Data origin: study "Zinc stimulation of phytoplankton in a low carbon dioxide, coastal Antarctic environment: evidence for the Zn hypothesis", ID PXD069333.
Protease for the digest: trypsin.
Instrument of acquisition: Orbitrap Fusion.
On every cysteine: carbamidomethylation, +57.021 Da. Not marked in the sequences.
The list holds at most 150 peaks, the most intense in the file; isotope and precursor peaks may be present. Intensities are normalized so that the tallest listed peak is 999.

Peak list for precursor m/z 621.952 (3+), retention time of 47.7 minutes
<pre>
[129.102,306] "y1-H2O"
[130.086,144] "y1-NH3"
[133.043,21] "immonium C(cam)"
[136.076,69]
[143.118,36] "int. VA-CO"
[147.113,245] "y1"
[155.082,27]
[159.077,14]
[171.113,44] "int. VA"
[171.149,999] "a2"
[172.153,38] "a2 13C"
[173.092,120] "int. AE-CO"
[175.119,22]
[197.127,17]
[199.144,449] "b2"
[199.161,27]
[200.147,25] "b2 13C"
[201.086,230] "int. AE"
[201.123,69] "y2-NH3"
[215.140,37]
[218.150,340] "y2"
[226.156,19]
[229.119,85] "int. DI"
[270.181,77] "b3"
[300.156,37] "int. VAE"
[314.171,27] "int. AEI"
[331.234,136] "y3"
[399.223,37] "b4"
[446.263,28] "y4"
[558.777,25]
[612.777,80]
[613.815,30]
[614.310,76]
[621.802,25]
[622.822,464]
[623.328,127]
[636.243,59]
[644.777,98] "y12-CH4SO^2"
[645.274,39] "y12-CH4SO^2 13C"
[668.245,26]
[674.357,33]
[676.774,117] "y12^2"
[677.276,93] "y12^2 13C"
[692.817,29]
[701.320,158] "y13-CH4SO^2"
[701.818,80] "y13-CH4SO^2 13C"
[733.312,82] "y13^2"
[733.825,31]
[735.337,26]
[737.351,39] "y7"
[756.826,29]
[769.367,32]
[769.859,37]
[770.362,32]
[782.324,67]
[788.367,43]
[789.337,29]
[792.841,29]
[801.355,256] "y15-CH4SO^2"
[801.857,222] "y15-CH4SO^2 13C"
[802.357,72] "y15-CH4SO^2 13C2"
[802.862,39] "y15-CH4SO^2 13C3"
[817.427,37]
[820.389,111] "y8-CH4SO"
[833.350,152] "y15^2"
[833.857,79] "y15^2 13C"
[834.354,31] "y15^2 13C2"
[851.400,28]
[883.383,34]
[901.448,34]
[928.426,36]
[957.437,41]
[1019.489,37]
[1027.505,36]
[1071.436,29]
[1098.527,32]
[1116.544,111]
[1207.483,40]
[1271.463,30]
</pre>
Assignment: VVAEIGCNHM[Oxidation]GSM[Oxidation]DIAK
Certainty: 99%
Mods: oxidation on M10 and oxidation on M13
Formula: C75H126N22O27S3
Calculated mass: 1862.8325 Da
Explained intensity: 71%
Bonds covered: 9 of 16
Neutral mass: 1862.834 Da